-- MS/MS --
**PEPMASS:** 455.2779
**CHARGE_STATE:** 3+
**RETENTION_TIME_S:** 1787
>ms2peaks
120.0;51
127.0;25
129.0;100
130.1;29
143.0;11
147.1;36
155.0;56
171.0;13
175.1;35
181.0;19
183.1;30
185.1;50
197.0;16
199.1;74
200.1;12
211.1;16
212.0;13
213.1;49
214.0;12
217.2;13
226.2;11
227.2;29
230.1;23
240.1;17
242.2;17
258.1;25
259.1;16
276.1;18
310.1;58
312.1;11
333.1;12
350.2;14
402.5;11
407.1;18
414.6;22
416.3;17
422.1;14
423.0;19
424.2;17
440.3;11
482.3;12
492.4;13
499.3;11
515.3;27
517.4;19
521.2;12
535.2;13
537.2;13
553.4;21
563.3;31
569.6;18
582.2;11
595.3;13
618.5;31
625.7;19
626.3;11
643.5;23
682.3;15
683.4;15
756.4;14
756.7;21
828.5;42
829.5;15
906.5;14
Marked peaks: 147.1 -> y1, 199.1 -> a2, 227.2 -> b2, 258.1 -> y2-H2O, 276.1 -> y2, 517.4 -> y4, 521.2 -> y9++, 569.6 -> y10++, 618.5 -> y5, 626.3 -> y11++, 828.5 -> y7, 829.5 -> y7 M+1
First choice: IIPPDPITKIEK
Posterior probability: 99%
Mods: none | Calculated monoisotopic mass: 1362.8123 Da | Share of listed intensity explained: 22% | From protein: Mediator of RNA polymerase II transcription subunit 14 (MED14, O60244) | Protein positions: 177-188 | Taxon: Homo sapiens

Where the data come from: Biological source: Homo sapiens. Sample conditions: strain: U2OS; material: cell lysate immunoprecipitate; treatment: neocarzinostatin; time: 2 h; antibody: S2P-RNAPII; extract: immunoprecipitation, on-bead digestion. Protein cleavage by trypsin. Instrument used: Orbitrap Fusion Lumos. Fragmentation used: HCD. Fragment masses are of low resolution, good to about 0.5 m/z.